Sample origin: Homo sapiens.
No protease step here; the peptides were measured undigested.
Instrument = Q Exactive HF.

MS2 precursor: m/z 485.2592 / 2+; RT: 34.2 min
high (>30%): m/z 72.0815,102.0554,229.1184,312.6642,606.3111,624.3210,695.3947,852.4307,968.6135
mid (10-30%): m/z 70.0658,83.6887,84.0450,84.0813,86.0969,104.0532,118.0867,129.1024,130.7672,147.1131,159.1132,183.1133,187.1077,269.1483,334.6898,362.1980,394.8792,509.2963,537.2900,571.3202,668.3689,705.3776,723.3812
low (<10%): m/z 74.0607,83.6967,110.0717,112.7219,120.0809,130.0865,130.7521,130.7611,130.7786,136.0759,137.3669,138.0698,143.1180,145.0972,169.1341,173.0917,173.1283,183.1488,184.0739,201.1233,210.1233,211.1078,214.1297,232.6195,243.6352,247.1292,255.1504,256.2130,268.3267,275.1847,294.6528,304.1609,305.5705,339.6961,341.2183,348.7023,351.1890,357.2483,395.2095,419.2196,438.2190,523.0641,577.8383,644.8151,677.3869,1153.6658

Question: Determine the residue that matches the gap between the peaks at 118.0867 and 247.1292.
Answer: The interval measures 129.0425 and matches glutamate (E), residue mass 129.0426.

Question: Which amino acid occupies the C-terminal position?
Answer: Valine (V).

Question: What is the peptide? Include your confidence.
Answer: GRHSVSVEV
P(correct): 0.99

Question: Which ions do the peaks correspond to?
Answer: 72.08 immonium V; 84.05 immonium E-H2O; 102.06 immonium E; 110.07 immonium H; 118.09 y1+; 159.11 int(SV-CO); 187.11 int(SV); 214.13 b2+; 229.12 y2-H2O+; 247.13 y2+; 269.15 b5++; 312.66 b6++; 351.19 b3+; 362.20 b7++; 438.22 b4+; 509.30 a5+; 537.29 b5+; 606.31 b6-H2O+; 624.32 b6+; 705.38 b7-H2O+; 852.43 b8+

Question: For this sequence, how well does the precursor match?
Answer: The m/z should be 485.2592 in theory, so the error is -0.1 ppm.

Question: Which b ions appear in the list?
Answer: b2, b3, b4, b5, b6, b7 and b8.